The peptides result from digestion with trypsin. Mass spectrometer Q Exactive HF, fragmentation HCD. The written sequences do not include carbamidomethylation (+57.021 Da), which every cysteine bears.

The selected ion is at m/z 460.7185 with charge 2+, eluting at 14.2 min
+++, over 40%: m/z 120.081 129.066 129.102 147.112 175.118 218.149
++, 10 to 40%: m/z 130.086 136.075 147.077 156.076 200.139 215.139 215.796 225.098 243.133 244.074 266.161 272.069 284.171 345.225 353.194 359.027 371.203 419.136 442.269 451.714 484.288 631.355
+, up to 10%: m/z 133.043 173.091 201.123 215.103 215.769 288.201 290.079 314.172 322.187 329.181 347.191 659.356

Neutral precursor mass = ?
Mass (neutral) 919.422 Da, computed as (m/z − 1.00728) × 2.

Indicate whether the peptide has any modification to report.
No reportable modification.

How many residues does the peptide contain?
7 residues in total.

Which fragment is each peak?
147.112 y1
284.171 y2
371.203 y3
484.288 y4
631.355 y5
290.079 b2
129.102 y1-H2O
130.086 y1-NH3
266.161 y2-H2O
353.194 y3-H2O
272.069 b2-H2O
419.136 b3-H2O
451.714 prec-H2O++
120.081 immonium F
133.043 immonium C(cam)

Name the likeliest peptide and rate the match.
ECFLSHK (99%)

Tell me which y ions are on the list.
y1, y2, y3, y4 and y5.

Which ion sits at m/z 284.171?
m/z 284.171 is due to y2, that is, the last 2 residues (HK), charge 1+.

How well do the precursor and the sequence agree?
Since the calculated m/z is 460.7184, the error works out to +0.3 ppm.